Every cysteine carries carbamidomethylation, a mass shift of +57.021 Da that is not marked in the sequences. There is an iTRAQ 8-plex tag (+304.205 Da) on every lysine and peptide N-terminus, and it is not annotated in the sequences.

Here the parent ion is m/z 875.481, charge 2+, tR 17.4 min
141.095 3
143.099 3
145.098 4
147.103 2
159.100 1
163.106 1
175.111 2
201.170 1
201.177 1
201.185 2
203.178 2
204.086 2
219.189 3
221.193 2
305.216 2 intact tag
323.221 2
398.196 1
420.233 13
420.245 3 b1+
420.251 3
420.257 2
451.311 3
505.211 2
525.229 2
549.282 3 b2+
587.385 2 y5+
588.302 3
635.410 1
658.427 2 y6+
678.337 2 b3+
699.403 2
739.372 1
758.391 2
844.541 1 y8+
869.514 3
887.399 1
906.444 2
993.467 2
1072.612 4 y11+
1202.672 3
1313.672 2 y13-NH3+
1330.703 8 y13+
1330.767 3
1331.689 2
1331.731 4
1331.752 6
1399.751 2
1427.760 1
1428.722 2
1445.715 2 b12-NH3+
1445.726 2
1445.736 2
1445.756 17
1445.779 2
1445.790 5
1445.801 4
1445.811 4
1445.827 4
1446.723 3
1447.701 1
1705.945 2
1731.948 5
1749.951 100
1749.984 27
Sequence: N(deam)EEGGNSVATVVLR (65%)
Precursor neutral mass: 1748.947 Da

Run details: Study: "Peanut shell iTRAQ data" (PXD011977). Biological source: Arachis hypogaea. The sample: run type: fraction series; material: shell; extract: high-pH reversed-phase peptide fraction; itraq channels: mixed treatment conditions. Digestion of the proteins employed trypsin. Measurements were performed with TripleTOF 5600 as the instrument.